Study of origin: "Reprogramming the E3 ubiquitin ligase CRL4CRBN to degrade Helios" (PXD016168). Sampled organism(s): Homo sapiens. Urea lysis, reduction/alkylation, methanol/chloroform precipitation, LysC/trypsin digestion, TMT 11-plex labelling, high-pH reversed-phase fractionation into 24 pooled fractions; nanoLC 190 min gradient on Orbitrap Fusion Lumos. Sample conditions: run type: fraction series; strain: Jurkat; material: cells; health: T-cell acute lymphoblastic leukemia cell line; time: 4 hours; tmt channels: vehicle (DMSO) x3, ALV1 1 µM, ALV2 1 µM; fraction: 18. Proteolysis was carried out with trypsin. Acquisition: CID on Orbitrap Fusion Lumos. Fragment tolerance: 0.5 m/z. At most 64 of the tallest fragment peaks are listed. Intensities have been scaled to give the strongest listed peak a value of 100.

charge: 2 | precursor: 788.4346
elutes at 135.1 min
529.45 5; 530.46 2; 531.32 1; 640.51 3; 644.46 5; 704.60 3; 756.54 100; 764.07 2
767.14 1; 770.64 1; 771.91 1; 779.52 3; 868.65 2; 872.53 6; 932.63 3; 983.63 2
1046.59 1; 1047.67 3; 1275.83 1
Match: (tmt)-ALDDLDM(ox)VAIVR (85%)
PTMs: a TMT 6/10/11-plex tag on the N-terminus and oxidation on M7
Molecular formula: C65[13C]4H119N16[15N]O22S
Calculated monoisotopic mass: 1574.8541 Da
Error: +0.4 ppm
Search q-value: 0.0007
Organism: Homo sapiens
Residues whose order the peaks leave open: A1-D3, L5-D6, M7-R12
Marked peaks: 872.53 = b6; 529.45 = b3; 644.46 = b4; 1047.67 = y9; 704.60 = y6; 779.52 = p-H2O^2; 932.63 = y8; 530.46 = b3 isotope